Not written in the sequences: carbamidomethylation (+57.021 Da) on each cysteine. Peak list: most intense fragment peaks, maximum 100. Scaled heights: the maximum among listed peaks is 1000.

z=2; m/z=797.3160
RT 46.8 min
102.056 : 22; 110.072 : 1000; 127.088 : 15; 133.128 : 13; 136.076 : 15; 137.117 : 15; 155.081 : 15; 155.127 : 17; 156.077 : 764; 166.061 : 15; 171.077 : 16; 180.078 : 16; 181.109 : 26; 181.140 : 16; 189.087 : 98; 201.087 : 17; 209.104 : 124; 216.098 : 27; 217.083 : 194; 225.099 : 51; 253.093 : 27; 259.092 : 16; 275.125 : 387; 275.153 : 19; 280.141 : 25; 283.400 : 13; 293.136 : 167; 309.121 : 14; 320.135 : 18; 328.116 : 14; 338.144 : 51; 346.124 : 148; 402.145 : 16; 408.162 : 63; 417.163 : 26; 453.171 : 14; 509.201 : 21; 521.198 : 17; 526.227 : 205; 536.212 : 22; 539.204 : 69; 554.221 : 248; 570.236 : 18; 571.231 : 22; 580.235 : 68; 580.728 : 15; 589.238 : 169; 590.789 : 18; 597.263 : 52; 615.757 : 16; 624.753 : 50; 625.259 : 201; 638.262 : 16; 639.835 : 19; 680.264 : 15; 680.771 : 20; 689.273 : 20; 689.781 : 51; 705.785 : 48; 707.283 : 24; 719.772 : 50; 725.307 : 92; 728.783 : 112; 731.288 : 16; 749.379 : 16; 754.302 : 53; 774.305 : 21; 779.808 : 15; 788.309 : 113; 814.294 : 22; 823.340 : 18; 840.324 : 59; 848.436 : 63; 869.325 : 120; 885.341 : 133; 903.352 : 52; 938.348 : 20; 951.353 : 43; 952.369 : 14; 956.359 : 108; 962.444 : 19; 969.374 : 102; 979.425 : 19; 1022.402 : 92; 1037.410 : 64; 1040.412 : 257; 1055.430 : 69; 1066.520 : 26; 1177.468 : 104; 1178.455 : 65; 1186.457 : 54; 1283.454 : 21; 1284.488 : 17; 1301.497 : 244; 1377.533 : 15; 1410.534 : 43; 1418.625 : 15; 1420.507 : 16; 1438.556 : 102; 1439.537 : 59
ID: SEEAHAEDSVMDHH (almost certain, 99%)
PTMs: none
Molecular formula: C63H92N20O27S
Matched intensity: 83%
Cleavages seen: 12 of 13
Source protein: SERPINE1 mRNA-binding protein 1 (SERBP1, Q8NC51)
Residues: 330-343
Taxon: Homo sapiens
Observed mass: 1592.617 Da
Peak identities: {"y(1)": 156.077, "y(2)": 293.136, "y(3)": 408.162, "y(4)": 539.204, "y(6)": 725.307, "y(7)": 840.324, "y(8)": 969.374, "y(9)": 1040.412, "y(10)": 1177.468, "y(10)²⁺": 589.238, "y(11)²⁺": 624.753, "y(12)": 1377.533, "y(12)²⁺": 689.273, "b(2)": 217.083, "b(3)": 346.124, "b(4)": 417.163, "b(5)": 554.221, "b(6)": 625.259, "b(7)": 754.302, "b(8)": 869.325, "b(9)": 956.359, "b(10)": 1055.430, "b(11)": 1186.457, "b(12)": 1301.497, "b(13)": 1438.556, "b(13)²⁺": 719.772, "y(2)-H2O": 275.125, "y(4)-H2O": 521.198, "y(6)-H2O": 707.283, "y(8)-H2O": 951.353, "y(9)-H2O": 1022.402, "y(10)-H2O²⁺": 580.235, "y(11)-H2O²⁺": 615.757, "y(12)-H2O²⁺": 680.264, "b(3)-H2O": 328.116, "b(5)-H2O": 536.212, "b(9)-H2O": 938.348, "b(10)-H2O": 1037.410, "a(2)": 189.087, "a(5)": 526.227, "a(6)": 597.263, "precursor-H2O²⁺": 788.309, "internal-AH-CO": 181.109, "internal-EA": 201.087, "internal-AH": 209.104, "internal-DH-CO": 225.099, "internal-DH": 253.093, "internal-EE": 259.092, "internal-AHA": 280.141, "internal-EAH-H2O": 320.135, "internal-EAH": 338.144, "internal-HAED": 453.171, "immonium E": 102.056, "immonium H": 110.072, "y(12)-H2O²⁺ M+1": 680.771}

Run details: organism=Homo sapiens. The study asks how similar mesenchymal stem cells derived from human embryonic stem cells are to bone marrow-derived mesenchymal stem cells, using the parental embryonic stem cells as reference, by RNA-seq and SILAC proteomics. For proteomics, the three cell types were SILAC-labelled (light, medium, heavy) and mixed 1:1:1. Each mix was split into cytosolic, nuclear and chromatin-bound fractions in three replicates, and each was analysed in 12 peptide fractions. The sample: material: cultured cells; method: SILAC triplex (light, medium, heavy), Q Exactive HCD DDA; mixed cell types: embryonic stem cells, embryonic stem cell-derived MSC, bone marrow-derived MSC; extract: nuclear protein fraction; fraction: 1. Acquired with HCD fragmentation.